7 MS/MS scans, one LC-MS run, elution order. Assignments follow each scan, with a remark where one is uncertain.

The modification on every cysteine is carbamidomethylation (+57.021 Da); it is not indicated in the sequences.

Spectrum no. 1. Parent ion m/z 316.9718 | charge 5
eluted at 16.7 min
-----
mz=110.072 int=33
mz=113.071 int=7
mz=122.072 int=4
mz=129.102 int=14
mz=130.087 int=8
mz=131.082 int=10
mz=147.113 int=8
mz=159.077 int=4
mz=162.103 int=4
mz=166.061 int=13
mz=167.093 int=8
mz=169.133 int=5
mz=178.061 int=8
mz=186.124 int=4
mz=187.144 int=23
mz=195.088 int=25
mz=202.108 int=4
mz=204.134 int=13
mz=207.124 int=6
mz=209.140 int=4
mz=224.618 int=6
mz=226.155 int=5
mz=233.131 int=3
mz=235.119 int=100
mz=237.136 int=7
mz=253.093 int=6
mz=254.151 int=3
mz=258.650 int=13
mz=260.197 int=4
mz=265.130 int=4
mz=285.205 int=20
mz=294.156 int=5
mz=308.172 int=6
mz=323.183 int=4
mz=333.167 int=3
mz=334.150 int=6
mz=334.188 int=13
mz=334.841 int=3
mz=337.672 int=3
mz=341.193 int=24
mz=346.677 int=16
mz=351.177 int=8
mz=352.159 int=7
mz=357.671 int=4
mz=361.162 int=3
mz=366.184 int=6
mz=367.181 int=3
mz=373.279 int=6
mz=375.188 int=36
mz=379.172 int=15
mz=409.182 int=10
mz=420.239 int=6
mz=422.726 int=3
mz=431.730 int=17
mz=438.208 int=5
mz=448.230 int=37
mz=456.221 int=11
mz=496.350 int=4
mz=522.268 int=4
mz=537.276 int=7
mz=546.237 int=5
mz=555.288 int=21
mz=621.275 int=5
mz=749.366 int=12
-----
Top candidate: PHVNIGTIGHVDHGK
Match probability: 0.99
Formula: C69H109N23O20
Precursor error: +0.4 ppm
Explained intensity: 73%
Backbone bonds with an ion: 11 of 14
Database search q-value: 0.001
Precursor neutral mass: 1579.823 Da
Fragment ions: 147.113 = y1, 204.134 = y2, 341.193 = y3, 456.221 = y4, 555.288 = y5, 346.677 = y6^2, 749.366 = y7, 375.188 = y7^2, 431.730 = y8^2, 235.119 = b2, 334.188 = b3, 448.230 = b4, 224.618 = b4^2, 129.102 = y1-H2O, 130.087 = y1-NH3, 186.124 = y2-H2O, 323.183 = y3-H2O, 438.208 = y4-H2O, 537.276 = y5-H2O, 337.672 = y6-H2O^2, 366.184 = y7-H2O^2, 422.726 = y8-H2O^2, 207.124 = a2, 131.082 = int GT-CO, 159.077 = int GT, 167.093 = int GH-CO, 195.088 = int GH, 209.140 = int HV-CO, 237.136 = int HV, 253.093 = int DH, 294.156 = int GHV, 308.172 = int IGH, 351.177 = int HVN, 352.159 = int HVD, 409.182 = int GHVD, 110.072 = imm(H)

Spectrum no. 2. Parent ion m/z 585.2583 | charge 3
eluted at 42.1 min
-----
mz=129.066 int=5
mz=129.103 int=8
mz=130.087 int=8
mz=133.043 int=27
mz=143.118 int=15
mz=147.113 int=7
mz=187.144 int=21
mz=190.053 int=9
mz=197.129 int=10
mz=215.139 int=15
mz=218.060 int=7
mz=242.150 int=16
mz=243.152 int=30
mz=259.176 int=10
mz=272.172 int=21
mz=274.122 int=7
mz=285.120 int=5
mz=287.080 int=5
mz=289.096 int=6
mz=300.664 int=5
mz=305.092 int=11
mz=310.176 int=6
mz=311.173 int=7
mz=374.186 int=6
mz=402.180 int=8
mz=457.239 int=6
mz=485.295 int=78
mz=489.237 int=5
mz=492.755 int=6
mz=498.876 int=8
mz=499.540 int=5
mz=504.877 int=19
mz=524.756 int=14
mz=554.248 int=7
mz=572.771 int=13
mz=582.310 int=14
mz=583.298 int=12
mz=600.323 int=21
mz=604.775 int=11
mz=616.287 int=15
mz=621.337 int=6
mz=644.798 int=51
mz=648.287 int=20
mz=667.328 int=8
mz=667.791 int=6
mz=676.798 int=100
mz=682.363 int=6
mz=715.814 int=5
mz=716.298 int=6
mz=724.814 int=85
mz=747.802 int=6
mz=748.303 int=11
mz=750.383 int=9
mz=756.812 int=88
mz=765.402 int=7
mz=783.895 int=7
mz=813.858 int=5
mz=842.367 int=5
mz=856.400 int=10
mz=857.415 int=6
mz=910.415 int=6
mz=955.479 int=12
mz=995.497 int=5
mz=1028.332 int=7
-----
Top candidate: AGICGSCAM(+15.99)MVN(+0.98)GRPR
Match probability: 0.70
Not ruled out: AGICGSCAMM(+15.99)VN(+0.98)GRPR, probability 0.30
Precursor neutral mass: 1752.753 Da
Fragment ions (best match): 272.172 = y2, 485.295 = y4, 243.152 = y4^2, 600.323 = y5, 300.664 = y5^2, 489.237 = y8^2, 524.756 = y9^2, 604.775 = y10^2, 648.287 = y11^2, 676.798 = y12^2, 756.812 = y13^2, 504.877 = y13^3, 129.066 = b2, 242.150 = b3, 402.180 = b4, 583.298 = y5-NH3, 682.363 = y6-NH3, 457.239 = y8-CH4SO^2, 492.755 = y9-CH4SO^2, 572.771 = y10-CH4SO^2, 616.287 = y11-CH4SO^2, 644.798 = y12-CH4SO^2, 667.791 = y12-H2O^2, 724.814 = y13-CH4SO^2, 747.802 = y13-H2O^2, 748.303 = y13-NH3^2, 374.186 = a4, 218.060 = int CG, 274.122 = int IC, 287.080 = int CGS-H2O, 305.092 = int CGS, 133.043 = imm(C(cam))

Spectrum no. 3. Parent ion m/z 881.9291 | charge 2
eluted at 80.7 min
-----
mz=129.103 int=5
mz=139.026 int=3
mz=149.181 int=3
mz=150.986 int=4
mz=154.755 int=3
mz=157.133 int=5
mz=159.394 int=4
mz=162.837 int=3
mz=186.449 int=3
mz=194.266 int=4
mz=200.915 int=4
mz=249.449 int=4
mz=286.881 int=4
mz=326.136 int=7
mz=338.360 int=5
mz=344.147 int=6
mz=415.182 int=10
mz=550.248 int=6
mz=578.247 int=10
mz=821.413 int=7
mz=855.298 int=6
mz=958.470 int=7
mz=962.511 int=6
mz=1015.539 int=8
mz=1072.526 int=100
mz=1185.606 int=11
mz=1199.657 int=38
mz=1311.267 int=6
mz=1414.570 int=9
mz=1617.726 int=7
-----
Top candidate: EVDAYIPTPERDTEK
Match probability: 0.85
Not ruled out: another sequence or form, probability 0.15
Formula: C76H119N19O29
Precursor error: +0.9 ppm
Explained intensity: 52%
Backbone bonds with an ion: 4 of 14
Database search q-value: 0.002
Precursor neutral mass: 1761.844 Da
Fragment ions: 1072.526 = y9, 1185.606 = y10, 344.147 = b3, 415.182 = b4, 578.247 = b5, 129.103 = y1-H2O, 326.136 = b3-H2O, 550.248 = a5

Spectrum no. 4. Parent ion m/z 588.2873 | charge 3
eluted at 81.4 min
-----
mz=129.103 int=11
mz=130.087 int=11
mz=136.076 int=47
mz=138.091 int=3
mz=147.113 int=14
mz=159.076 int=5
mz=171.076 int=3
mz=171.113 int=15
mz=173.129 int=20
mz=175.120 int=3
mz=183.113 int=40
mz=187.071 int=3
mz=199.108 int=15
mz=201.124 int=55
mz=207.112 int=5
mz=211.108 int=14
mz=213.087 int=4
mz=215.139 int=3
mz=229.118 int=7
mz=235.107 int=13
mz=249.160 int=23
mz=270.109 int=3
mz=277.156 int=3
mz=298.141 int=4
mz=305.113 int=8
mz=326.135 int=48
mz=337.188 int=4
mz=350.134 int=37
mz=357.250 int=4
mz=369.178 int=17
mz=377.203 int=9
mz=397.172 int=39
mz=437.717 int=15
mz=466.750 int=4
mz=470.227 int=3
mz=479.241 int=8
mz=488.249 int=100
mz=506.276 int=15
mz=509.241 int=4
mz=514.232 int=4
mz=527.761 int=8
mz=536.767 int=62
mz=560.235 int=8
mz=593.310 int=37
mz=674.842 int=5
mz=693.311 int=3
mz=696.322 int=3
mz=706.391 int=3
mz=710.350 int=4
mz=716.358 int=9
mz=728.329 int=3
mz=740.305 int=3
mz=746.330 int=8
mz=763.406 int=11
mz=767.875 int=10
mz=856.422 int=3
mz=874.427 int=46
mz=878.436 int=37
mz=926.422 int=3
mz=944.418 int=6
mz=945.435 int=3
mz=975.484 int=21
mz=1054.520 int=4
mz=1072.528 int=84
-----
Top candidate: EVDAYIPTPERDTEK
Match probability: 0.99
Formula: C76H119N19O29
Precursor error: -1.2 ppm
Explained intensity: 66%
Backbone bonds with an ion: 8 of 14
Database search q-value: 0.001
Precursor neutral mass: 1761.840 Da
Fragment ions: 147.113 = y1, 377.203 = y3, 874.427 = y7, 437.717 = y7^2, 975.484 = y8, 1072.528 = y9, 536.767 = y9^2, 593.310 = y10^2, 674.842 = y11^2, 767.875 = y13^2, 229.118 = b2, 129.103 = y1-H2O, 130.087 = y1-NH3, 856.422 = y7-H2O, 1054.520 = y9-H2O, 527.761 = y9-H2O^2, 211.108 = b2-H2O, 326.135 = b3-H2O, 397.172 = b4-H2O, 560.235 = b5-H2O, 201.124 = a2, 159.076 = int DA-CO, 171.113 = int PT-CO, 187.071 = int DA, 199.108 = int PT, 207.112 = int AY-CO, 235.107 = int AY, 249.160 = int YI-CO, 277.156 = int YI, 350.134 = int DAY, 136.076 = imm(Y)

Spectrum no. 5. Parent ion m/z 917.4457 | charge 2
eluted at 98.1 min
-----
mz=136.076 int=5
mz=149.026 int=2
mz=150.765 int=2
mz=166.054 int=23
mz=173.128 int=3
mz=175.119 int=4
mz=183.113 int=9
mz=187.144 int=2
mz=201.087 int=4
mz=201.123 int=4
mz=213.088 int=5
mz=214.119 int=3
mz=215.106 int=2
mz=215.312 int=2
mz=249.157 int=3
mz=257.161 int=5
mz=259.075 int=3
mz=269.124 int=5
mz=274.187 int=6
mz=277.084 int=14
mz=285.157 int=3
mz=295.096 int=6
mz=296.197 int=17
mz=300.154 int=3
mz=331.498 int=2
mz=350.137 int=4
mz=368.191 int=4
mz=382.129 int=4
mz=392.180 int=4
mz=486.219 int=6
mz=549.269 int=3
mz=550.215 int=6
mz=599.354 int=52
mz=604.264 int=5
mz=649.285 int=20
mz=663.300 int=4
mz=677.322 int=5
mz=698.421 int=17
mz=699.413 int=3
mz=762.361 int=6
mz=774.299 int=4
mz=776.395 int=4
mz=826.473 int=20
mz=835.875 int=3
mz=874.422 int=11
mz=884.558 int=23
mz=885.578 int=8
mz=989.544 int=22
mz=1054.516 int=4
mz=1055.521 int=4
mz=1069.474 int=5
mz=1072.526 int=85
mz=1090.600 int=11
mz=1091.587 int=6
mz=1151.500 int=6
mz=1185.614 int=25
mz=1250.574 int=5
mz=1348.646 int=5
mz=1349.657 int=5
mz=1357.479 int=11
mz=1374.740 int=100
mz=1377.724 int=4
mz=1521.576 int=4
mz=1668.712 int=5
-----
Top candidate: AEVDAYIPTPERDTEK
Match probability: 0.75
Not ruled out: another sequence or form, probability 0.25
Precursor neutral mass: 1832.877 Da
Fragment ions: 874.422 = y7, 1072.526 = y9, 1185.614 = y10, 201.087 = b2, 300.154 = b3, 486.219 = b5, 649.285 = b6, 762.361 = b7, 1054.516 = y9-H2O, 1055.521 = y9-NH3, 835.875 = b15-NH3^2, 136.076 = imm(Y)

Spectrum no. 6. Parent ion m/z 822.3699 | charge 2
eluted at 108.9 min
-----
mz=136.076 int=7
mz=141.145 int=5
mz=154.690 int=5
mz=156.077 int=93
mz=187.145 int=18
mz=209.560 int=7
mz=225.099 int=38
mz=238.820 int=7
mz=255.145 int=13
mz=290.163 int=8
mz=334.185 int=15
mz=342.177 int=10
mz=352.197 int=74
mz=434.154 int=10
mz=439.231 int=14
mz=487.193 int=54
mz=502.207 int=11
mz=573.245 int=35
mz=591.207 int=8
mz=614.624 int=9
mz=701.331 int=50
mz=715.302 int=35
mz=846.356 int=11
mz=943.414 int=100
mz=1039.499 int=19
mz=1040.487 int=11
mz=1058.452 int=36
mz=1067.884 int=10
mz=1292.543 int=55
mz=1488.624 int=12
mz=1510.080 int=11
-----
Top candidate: TIHSFDPCIACSVH
Match probability: 0.99
Formula: C70H106N20O22S2
Precursor error: +1.2 ppm
Explained intensity: 79%
Backbone bonds with an ion: 10 of 13
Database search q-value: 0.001
Precursor neutral mass: 1642.725 Da
Fragment ions: 156.077 = y1, 255.145 = y2, 342.177 = y3, 502.207 = y4, 573.245 = y5, 846.356 = y7, 943.414 = y8, 1292.543 = y11, 715.302 = y12^2, 352.197 = b3, 439.231 = b4, 701.331 = b6, 334.185 = b3-H2O, 187.145 = a2, 225.099 = int HS, 487.193 = int HSFD

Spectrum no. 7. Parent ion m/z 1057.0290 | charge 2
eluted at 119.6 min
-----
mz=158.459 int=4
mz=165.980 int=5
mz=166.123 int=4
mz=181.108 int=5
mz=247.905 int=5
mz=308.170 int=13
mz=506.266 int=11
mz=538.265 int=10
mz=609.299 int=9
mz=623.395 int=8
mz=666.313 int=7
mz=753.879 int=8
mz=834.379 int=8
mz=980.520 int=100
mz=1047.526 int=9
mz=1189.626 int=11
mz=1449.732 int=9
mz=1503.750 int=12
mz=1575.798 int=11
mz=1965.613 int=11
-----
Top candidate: VAHTEAGGITQHIGAYMVEK with an M+1 precursor
Match probability: 0.90
Formula: C92H146N26O29S
Explained intensity: 27%
Backbone bonds with an ion: 6 of 19
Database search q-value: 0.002
Precursor neutral mass: 2112.043 Da (M+1 peak)
Fragment ions: 506.266 = y4, 1047.526 = y9, 1503.750 = y14, 308.170 = b3, 538.265 = b5, 609.299 = b6, 666.313 = b7

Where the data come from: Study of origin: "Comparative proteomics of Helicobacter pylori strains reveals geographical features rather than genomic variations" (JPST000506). Recorded for this sample: organism: Helicobacter pylori. Cleavage enzyme: trypsin.